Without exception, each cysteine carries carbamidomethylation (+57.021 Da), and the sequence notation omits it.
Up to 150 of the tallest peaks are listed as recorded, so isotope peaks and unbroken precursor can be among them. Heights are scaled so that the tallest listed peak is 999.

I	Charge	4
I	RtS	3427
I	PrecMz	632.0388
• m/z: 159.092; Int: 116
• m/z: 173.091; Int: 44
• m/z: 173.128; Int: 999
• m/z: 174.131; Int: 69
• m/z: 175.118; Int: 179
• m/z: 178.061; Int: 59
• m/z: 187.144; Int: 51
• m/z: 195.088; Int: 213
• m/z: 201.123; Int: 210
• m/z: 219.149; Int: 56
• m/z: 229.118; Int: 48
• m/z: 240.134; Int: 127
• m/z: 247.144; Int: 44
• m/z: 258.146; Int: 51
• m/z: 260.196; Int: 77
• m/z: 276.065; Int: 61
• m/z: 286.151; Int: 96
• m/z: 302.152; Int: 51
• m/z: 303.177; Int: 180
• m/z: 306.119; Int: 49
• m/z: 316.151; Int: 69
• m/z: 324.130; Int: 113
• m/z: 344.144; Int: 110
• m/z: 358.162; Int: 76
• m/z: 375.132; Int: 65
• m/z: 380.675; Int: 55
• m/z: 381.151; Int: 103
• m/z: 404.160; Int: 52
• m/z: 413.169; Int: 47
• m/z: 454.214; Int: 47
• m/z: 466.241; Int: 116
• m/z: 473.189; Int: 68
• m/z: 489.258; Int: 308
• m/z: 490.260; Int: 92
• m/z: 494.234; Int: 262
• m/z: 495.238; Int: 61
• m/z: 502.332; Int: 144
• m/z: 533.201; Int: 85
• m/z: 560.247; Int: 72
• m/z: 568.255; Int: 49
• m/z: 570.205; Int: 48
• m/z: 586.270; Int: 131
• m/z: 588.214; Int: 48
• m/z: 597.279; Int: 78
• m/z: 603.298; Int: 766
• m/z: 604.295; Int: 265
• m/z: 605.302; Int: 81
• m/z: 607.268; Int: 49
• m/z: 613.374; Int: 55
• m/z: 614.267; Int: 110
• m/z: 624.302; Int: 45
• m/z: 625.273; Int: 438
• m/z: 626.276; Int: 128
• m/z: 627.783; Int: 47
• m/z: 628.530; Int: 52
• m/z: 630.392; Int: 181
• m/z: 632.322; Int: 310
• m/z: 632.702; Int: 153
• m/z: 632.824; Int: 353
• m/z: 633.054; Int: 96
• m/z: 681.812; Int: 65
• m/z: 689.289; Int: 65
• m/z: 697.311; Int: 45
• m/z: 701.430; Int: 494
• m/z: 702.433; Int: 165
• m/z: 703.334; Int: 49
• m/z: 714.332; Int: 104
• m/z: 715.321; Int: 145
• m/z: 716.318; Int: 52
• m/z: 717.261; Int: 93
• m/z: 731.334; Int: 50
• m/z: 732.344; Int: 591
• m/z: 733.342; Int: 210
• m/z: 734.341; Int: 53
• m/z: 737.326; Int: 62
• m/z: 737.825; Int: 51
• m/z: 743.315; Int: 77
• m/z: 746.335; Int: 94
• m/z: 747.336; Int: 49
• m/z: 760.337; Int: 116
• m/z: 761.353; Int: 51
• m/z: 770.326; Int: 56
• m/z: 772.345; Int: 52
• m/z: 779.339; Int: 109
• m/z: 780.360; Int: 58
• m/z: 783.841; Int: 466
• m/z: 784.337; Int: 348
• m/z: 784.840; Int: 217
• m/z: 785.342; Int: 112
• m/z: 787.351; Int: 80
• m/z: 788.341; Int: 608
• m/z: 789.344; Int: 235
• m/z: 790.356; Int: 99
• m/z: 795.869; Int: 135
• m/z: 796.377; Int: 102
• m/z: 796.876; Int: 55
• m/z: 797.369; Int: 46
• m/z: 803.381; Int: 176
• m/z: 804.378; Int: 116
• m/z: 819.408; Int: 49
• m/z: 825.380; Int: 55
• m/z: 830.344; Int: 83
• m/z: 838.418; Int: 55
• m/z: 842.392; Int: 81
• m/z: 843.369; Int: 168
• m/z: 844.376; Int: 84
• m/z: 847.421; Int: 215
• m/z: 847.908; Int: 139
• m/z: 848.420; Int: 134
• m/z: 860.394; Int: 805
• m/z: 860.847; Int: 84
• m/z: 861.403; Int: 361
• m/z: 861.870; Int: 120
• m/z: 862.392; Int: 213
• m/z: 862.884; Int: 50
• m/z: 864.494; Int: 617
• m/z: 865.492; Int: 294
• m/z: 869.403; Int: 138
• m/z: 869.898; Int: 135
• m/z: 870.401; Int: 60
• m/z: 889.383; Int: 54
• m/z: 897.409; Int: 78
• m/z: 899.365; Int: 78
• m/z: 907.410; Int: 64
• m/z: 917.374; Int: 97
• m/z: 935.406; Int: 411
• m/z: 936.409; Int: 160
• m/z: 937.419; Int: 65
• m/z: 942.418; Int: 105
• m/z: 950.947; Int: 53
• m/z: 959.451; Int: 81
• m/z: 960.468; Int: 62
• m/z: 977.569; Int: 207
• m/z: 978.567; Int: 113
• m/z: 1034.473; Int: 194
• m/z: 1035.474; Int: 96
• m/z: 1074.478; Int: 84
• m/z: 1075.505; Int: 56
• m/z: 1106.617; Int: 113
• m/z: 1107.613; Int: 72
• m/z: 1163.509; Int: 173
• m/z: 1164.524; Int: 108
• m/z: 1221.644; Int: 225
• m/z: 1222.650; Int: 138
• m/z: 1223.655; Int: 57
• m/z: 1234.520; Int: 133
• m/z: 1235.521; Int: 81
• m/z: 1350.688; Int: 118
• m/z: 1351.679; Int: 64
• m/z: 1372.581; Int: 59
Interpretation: GHEGIMYFVEKCDVGAENWQR
Estimated confidence: 99%
Modified residues: only the fixed ones; Error: -0.1 ppm; Intensity explained: 58%; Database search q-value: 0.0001; Neutral mass: 2524.126 Da
Peak labels: 175.118 y1, 303.177 y2, 489.258 y3, 603.298 y4, 302.152 y4++, 732.344 y5, 803.381 y6, 860.394 y7, 959.451 y8, 1074.478 y9, 1234.520 y10, 681.812 y11++, 746.335 y12++, 795.869 y13++, 869.403 y14++, 950.947 y15++, 195.088 b2, 324.130 b3, 381.151 b4, 494.234 b5, 625.273 b6, 788.341 b7, 935.406 b8, 1034.473 b9, 1163.509 b10, 783.841 b13++, 861.870 b15++, 897.409 b16++, 286.151 y2-NH3, 586.270 y4-NH3, 714.332 y5-H2O, 715.321 y5-NH3, 358.162 y5-NH3++, 842.392 y7-H2O, 843.369 y7-NH3, 737.326 y12-H2O++, 787.351 y13-NH3++, 942.418 y15-NH3++, 306.119 b3-H2O, 607.268 b6-H2O, 770.326 b7-H2O, 466.241 a5, 597.279 a6, 907.410 a8, 627.783 parent-NH3++++, 201.123 int(VE-CO), 219.149 int(FV-CO), 229.118 int(VE), 240.134 int(EK-H2O), 247.144 int(FV), 258.146 int(EK), 276.065 int(CD), 375.132 int(CDV), 404.160 int(KCD), 533.201 int(EKCD), 159.092 Imm-W, 490.260 y3 isotope, 495.238 b5 isotope, 626.276 b6 isotope, 716.318 y5-NH3 isotope, 733.342 y5 isotope, 734.341 y5 2nd isotope, 737.825 y12-H2O++ isotope, 784.337 b13++ isotope, 784.840 b13++ 2nd isotope, 785.342 b13++ 3rd isotope, 789.344 b7 isotope, 796.377 y13++ isotope, 796.876 y13++ 2nd isotope, 804.378 y6 isotope, 844.376 y7-NH3 isotope, 861.403 y7 isotope, 869.898 y14++ isotope, 870.401 y14++ 2nd isotope, 936.409 b8 isotope, 937.419 b8 2nd isotope, 1035.474 b9 isotope, 1235.521 y10 isotope

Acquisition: Sample from Mus musculus. Tibialis anterior muscles pooled per group (3-6 mice), proteins extracted and trypsin digested, diGly (K-ε-GG) peptides enriched with the PTMScan Ubiquitin Remnant Motif kit, LC-MS/MS on Orbitrap Fusion Lumos. Sample conditions: material: tibialis anterior muscle (pooled); extract: diGly (K-ε-GG) ubiquitin remnant peptide enrichment. Proteolytic enzyme: trypsin. The measurements used Orbitrap Fusion Lumos as the mass spectrometer and HCD for fragmentation.